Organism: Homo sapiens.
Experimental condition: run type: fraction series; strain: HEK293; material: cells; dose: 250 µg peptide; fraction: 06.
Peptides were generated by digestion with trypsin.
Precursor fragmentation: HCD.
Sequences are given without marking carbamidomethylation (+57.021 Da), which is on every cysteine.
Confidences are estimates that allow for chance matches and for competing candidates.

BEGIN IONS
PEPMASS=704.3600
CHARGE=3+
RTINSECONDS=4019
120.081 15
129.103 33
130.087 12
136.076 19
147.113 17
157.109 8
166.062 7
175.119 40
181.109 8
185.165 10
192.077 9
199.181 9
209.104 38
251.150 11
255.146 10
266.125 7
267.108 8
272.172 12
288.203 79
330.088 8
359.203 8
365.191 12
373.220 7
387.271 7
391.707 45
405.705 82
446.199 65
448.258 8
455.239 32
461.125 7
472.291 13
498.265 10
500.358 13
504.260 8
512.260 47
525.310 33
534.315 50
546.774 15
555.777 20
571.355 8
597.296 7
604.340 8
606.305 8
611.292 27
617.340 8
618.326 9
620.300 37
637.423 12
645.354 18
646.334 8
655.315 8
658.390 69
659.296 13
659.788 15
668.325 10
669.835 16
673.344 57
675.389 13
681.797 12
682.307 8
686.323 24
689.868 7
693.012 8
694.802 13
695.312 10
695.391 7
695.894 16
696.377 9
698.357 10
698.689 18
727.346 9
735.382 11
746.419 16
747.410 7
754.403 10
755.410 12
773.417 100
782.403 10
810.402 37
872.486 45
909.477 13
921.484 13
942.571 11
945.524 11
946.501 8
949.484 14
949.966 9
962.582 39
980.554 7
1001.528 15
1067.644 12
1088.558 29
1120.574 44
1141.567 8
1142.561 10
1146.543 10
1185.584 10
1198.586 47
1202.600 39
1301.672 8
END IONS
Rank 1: RPGQSFHVNSEVN[Deamidated]SVLSPR, probability 0.99
Modifications: deamidation on N13; Molecular formula: C90H143N29O30; Bonds covered: 13 of 18; Taxon: Homo sapiens; Order taken from the database: R1-F6
Labelled peaks:
175.119 y1
272.172 y2
359.203 y3
472.291 y4
571.355 y5
658.390 y6
773.417 y7
872.486 y8
1001.528 y9
1088.558 y10
1202.600 y11
1301.672 y12
673.344 b6
810.402 b7
405.705 b7^2
909.477 b8
455.239 b8^2
512.260 b9^2
555.777 b10^2
620.300 b11^2
669.835 b12^2
727.346 b13^2
157.109 y1-H2O
255.146 y2-NH3
755.410 y7-H2O
1185.584 y11-NH3
546.774 b10-H2O^2
611.292 b11-H2O^2
782.403 a7
698.357 parent-H2O^3
698.689 parent-NH3^3
120.081 imm F